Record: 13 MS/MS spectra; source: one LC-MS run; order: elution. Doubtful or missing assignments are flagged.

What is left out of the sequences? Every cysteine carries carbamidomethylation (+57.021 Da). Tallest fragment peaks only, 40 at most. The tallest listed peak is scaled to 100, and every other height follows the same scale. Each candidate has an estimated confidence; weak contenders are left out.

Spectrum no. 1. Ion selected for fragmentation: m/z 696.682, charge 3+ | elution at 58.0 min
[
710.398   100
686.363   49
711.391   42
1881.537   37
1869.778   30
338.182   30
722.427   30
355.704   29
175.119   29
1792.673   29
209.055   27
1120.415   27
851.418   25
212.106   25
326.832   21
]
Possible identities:
  FPVRADYPNTTDPFKYR at M+1	0.90
Calculated mass: 2086.0272 Da | Taxon: Nitrospira moscoviensis | Precursor neutral mass: 2087.024 Da (M+1 peak)
Annotated peaks: 175.119 y1 +R, 338.182 y2 +Y, 710.398 y5 +PFK, 355.704 y5^2, 686.363 b6

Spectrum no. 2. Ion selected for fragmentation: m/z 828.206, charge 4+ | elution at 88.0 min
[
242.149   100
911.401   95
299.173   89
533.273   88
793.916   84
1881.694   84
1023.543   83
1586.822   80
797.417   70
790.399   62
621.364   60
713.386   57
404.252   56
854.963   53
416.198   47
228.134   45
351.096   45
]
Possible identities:
  LQGIFQVRPDILTQIPSKEELLAEADEKK at M+1	0.60
  another sequence or form	0.40
Precursor neutral mass: 3308.795 Da (M+1 peak)
Annotated peaks: 404.252 y3 +EKK, 790.399 y7, 1586.822 y14, 793.916 y14^2, 242.149 b2 +LQ, 299.173 b3 +G

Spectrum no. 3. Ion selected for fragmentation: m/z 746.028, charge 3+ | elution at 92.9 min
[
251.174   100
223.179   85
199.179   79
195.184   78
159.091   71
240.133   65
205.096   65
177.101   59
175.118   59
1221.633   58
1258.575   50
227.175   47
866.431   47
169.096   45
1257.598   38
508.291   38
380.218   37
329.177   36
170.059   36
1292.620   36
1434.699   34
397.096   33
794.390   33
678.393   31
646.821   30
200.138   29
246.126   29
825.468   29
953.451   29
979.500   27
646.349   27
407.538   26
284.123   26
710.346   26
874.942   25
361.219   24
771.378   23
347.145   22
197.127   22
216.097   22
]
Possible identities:
  GFDPAALEAASGGEHFGLFSVR at M+1	0.90
Calculated mass: 2234.0756 Da | Taxon: Nitrospira moscoviensis | Precursor neutral mass: 2235.062 Da (M+1 peak)
Annotated peaks: 175.118 y1 +R, 361.219 y3 +SV, 508.291 y4 +F, 678.393 y6 +GL, 825.468 y7 +F, 1292.620 y12, 646.821 y12^2, 1434.699 y14 +AA, 205.096 b2 +GF, 177.101 a2, 216.097 ASG internal, 240.133 PAA internal, 284.123 DPA internal

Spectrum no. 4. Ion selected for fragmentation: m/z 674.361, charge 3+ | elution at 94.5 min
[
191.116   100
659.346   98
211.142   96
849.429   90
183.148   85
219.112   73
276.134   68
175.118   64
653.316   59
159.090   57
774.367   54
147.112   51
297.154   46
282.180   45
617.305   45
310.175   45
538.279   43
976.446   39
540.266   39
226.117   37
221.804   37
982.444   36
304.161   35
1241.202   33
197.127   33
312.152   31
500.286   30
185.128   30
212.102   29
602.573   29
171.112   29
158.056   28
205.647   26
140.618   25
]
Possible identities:
  AFGLGVVLATQNPVDLDYK at M+1	0.90
Calculated mass: 2019.0677 Da | Taxon: Nitrospira moscoviensis | Precursor neutral mass: 2020.061 Da (M+1 peak)
Annotated peaks: 147.112 y1 +K, 310.175 y2 +Y, 538.279 y4 +LD, 653.316 y5 +D, 849.429 y7 +PV, 219.112 b2 +AF, 276.134 b3 +G, 191.116 a2, 312.152 PVD internal, 540.266 PVDLD internal

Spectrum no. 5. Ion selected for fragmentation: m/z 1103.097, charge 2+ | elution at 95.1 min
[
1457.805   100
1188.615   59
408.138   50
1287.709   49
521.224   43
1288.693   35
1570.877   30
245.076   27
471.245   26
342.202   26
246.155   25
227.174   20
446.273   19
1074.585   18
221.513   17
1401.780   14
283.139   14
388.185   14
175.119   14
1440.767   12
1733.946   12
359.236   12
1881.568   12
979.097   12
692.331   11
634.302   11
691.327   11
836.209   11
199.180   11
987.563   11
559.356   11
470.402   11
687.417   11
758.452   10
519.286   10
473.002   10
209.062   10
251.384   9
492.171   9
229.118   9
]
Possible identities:
  LIDEYIGLVNSQTAQLSIAR at M+1	0.99
Calculated mass: 2203.1848 Da | Taxon: Nitrospira moscoviensis | Precursor neutral mass: 2204.179 Da (M+1 peak)
Annotated peaks: 175.119 y1 +R, 246.155 y2 +A, 359.236 y3 +I, 446.273 y4 +S, 559.356 y5 +L, 687.417 y6 +Q, 758.452 y7 +A, 987.563 y9 +QT, 1074.585 y10 +S, 1188.615 y11 +N, 1287.709 y12 +V, 1457.805 y14 +GL, 1570.877 y15 +I, 1733.946 y16 +Y, 227.174 b2 +LI, 342.202 b3 +D, 471.245 b4 +E, 634.302 b5 +Y, 1440.767 y14-NH3, 199.180 a2, 229.118 ID internal, 245.076 DE internal, 388.185 SQTA internal, 408.138 DEY internal, 521.224 IDEY internal

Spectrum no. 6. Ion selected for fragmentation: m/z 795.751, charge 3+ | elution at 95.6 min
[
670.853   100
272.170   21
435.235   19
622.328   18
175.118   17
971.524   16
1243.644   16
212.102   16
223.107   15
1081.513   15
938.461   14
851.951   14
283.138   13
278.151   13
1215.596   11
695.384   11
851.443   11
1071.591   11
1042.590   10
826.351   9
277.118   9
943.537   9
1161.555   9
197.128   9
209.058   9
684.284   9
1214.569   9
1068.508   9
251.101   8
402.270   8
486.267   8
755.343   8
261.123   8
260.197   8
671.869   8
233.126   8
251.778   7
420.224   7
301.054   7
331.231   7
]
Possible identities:
  RVGLTPSPYVVFEQDFLYPR at M+2	0.90
Calculated mass: 2382.2372 Da | Taxon: Nitrospira moscoviensis | Precursor neutral mass: 2384.231 Da (M+2 peak)
Annotated peaks: 175.118 y1 +R, 272.170 y2 +P, 435.235 y3 +Y, 695.384 y5 +FL, 938.461 y7 +QD, 1214.569 y9 +FE, 971.524 b9, 486.267 b9^2, 943.537 a9

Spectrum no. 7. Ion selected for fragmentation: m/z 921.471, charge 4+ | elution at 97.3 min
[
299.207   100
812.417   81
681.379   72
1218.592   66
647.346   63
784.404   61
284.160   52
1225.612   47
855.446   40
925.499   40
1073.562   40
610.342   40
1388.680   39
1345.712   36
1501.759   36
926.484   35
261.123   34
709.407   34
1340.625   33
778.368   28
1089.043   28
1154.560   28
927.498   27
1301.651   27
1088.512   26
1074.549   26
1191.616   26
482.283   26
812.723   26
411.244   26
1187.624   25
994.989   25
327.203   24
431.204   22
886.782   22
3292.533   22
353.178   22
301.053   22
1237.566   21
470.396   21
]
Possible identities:
  TTVEQIM(+15.99)SAPILTIEENKTLLDANDLMAQAHVR at M+1	0.65
  TTVEQ(+0.98)IM(+15.99)SAPILTIEENKTLLDANDLMAQAHVR	0.15
  TTVEQIM(+15.99)SAPILTIEEN(+0.98)KTLLDANDLMAQAHVR	0.05
Deamidation and a 13C precursor both add about 1 Da.
Taxon: Nitrospira moscoviensis | Precursor neutral mass: 3681.855 Da (M+1 peak)
Annotated peaks for the first candidate: 411.244 y3 +HVR, 482.283 y4 +A, 610.342 y5 +Q, 681.379 y6 +A, 812.417 y7 +M, 925.499 y8 +L, 1154.560 y10 +ND, 1225.612 y11 +A, 1340.625 y12 +D, 1191.616 y21^2, 284.160 b3-H2O

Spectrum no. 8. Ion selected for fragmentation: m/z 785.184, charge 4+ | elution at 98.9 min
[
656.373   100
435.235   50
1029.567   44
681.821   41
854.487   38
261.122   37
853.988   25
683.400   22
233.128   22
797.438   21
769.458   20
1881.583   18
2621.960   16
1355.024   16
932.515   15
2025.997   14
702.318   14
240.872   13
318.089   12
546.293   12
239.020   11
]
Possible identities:
  IKAEAAVMQAIRPDVILADTPYLPLEAAR at M+2	0.90
Calculated mass: 3134.7162 Da | Taxon: Nitrospira moscoviensis | Precursor neutral mass: 3136.707 Da (M+2 peak)
Annotated peaks: 656.373 y6, 769.458 y7 +L, 932.515 y8 +Y, 1029.567 y9 +P, 683.400 b7, 797.438 b15^2, 853.988 b16^2 +I, 233.128 PY-CO internal, 261.122 PY internal, 854.487 b16^2 iso1

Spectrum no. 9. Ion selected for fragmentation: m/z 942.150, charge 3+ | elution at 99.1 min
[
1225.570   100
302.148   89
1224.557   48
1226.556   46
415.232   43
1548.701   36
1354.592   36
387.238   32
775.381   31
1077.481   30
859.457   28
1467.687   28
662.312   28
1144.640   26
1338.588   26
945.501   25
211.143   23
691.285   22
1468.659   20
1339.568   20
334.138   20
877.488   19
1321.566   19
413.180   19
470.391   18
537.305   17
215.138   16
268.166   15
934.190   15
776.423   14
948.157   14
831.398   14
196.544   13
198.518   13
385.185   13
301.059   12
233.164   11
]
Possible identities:
  TIPHSDILLTAIPIGGFSLADGGEADDK at M+1	0.90
Calculated mass: 2822.4338 Da | Taxon: Nitrospira moscoviensis | Precursor neutral mass: 2823.428 Da (M+1 peak)
Annotated peaks: 691.285 y7, 1077.481 y11, 1224.557 y12 +F, 1338.588 y14 +GG, 1548.701 y16 +PI, 831.398 y17^2 +I, 215.138 b2 +TI, 877.488 b8, 1321.566 y14-NH3, 859.457 b8-H2O, 537.305 b10-H2O^2, 1144.640 b11-H2O, 268.166 PIG internal, 1225.570 y12 iso1

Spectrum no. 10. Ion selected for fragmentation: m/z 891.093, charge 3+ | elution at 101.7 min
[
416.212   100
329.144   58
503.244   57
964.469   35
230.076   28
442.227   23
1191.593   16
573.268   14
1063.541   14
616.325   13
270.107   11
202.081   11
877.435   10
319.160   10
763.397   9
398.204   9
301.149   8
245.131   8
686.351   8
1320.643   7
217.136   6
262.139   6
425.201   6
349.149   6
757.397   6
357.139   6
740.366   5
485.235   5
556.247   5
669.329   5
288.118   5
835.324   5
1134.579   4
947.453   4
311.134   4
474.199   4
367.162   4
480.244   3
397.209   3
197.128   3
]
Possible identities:
  NDVLMLASSGTGGM(+15.99)EGAVSNFLSPGDK at M+1	0.90
Calculated mass: 2669.2313 Da | Taxon: Nitrospira moscoviensis | Precursor neutral mass: 2670.257 Da (M+1 peak)
Annotated peaks: 262.139 y2 +DK, 319.160 y3 +G, 416.212 y4 +P, 503.244 y5 +S, 616.325 y6 +L, 763.397 y7 +F, 877.435 y8 +N, 964.469 y9 +S, 1063.541 y10 +V, 1134.579 y11 +A, 1191.593 y12 +G, 1320.643 y13 +E, 230.076 b2 +ND, 329.144 b3 +V, 442.227 b4 +L, 573.268 b5 +M, 686.351 b6 +L, 398.204 y4-H2O, 485.235 y5-H2O, 947.453 y9-NH3, 311.134 b3-H2O, 425.201 b4-NH3, 556.247 b5-NH3, 669.329 b6-NH3, 740.366 b7-NH3, 202.081 a2, 301.149 a3, 217.136 LM-CO internal, 245.131 LM internal, 270.107 PGD internal, 349.149 SNF internal, 357.139 SPGD internal

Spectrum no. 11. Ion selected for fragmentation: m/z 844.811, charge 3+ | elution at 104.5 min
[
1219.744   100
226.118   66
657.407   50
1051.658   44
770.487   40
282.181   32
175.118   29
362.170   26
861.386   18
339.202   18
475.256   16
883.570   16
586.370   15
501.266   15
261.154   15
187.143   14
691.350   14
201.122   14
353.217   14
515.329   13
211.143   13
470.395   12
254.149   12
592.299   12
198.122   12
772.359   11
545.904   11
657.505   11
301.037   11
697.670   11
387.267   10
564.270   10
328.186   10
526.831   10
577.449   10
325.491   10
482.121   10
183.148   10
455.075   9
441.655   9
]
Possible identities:
  FDVLIADEAPQIPAPALLAAAGLVR at M+1	0.90
Calculated mass: 2530.4159 Da | Taxon: Nitrospira moscoviensis | Precursor neutral mass: 2531.411 Da (M+1 peak)
Annotated peaks: 175.118 y1 +R, 387.267 y3 +LV, 515.329 y5 +AG, 586.370 y6 +A, 657.407 y7 +A, 770.487 y8 +L, 883.570 y9 +L, 1051.658 y11 +PA, 1219.744 y13 +PA, 362.170 b3 +FDV, 475.256 b4 +L, 183.148 IP-CO internal, 198.122 PQ-CO internal, 211.143 IP internal, 226.118 PQ internal, 282.181 IPA internal, 328.186 DVL internal, 339.202 PQI internal, 353.217 APAL internal

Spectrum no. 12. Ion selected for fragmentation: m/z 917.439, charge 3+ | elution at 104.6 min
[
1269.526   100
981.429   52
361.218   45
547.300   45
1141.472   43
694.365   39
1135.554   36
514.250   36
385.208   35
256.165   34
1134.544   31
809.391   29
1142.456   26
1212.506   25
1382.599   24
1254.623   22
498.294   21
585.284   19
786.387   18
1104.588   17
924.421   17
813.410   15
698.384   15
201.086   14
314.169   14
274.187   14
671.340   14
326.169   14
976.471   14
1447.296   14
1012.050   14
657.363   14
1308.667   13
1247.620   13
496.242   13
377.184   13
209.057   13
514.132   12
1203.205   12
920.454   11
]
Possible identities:
  ALAELGDPSTLDALIGACGDDFWSVR at M+1	0.99
Calculated mass: 2748.3065 Da | Taxon: Nitrospira moscoviensis | Precursor neutral mass: 2749.295 Da (M+1 peak)
Annotated peaks: 274.187 y2 +VR, 361.218 y3 +S, 547.300 y4 +W, 694.365 y5 +F, 809.391 y6 +D, 924.421 y7 +D, 981.429 y8 +G, 1141.472 y9 +C, 1212.506 y10 +A, 1269.526 y11 +G, 1382.599 y12 +I, 256.165 b3 +ALA, 385.208 b4 +E, 498.294 b5 +L, 1254.623 b13, 201.086 AE internal, 314.169 LAE internal, 514.250 PSTLD internal, 585.284 PSTLDA internal

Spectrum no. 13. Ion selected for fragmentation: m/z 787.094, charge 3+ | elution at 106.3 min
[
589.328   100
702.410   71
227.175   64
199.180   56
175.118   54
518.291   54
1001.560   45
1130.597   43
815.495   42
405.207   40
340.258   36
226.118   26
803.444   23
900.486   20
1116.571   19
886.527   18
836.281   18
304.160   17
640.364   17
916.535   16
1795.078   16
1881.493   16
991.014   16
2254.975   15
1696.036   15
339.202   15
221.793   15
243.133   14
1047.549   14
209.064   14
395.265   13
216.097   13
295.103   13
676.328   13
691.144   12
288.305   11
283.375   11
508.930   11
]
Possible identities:
  ILLMGGSVESQLEDALLALTER at M+1	0.90
Calculated mass: 2357.2512 Da | Taxon: Nitrospira moscoviensis | Precursor neutral mass: 2358.260 Da (M+1 peak)
Annotated peaks: 175.118 y1 +R, 304.160 y2 +E, 405.207 y3 +T, 518.291 y4 +L, 589.328 y5 +A, 702.410 y6 +L, 815.495 y7 +L, 886.527 y8 +A, 1001.560 y9 +D, 1130.597 y10 +E, 227.175 b2 +IL, 340.258 b3 +L, 900.486 b9, 199.180 a2, 216.097 SQ internal, 243.133 LE internal

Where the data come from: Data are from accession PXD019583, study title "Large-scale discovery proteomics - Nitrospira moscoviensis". Organism(s): Nitrospira moscoviensis. Peptides were produced with trypsin as the protease. Spectrometer: Q Exactive.